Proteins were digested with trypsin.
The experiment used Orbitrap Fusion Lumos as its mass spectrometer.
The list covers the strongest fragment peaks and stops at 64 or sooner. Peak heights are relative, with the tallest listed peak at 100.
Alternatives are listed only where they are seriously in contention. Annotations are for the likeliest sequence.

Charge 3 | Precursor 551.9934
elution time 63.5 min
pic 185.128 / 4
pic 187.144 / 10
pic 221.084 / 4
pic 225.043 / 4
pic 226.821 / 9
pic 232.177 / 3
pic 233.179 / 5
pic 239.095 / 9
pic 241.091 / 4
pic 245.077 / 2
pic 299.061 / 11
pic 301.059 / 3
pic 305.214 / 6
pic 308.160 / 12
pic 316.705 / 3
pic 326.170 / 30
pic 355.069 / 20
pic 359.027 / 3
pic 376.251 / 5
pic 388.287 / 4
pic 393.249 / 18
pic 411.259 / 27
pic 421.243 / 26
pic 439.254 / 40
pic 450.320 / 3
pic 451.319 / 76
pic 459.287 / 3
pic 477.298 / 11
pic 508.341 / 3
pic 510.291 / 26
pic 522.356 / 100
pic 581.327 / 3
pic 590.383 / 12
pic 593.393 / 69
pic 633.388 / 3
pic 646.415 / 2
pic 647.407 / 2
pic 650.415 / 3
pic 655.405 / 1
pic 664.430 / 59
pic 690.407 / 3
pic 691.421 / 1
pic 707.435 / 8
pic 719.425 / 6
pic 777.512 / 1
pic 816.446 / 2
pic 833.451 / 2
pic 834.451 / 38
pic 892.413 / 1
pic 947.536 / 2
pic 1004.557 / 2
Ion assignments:
  451.319 y1
  522.356 y2
  650.415 y3
  707.435 y4
  376.251 b1
  477.298 b2
  590.383 b3
  719.425 b4
  834.451 b5
  947.536 b6
  1004.557 b7
  633.388 y3-NH3
  690.407 y4-NH3
  459.287 b2-H2O
  816.446 b5-H2O
  305.214 intact tag
Rank 1: [TMTpro]-ATLEDLGQAK[TMTpro] - 99%
Calculated mass: 1652.9594 Da; Mass error: -0.6 ppm; Explained intensity: 40%; Bond coverage: 9 of 9; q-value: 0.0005; Observed mass: 1652.958 Da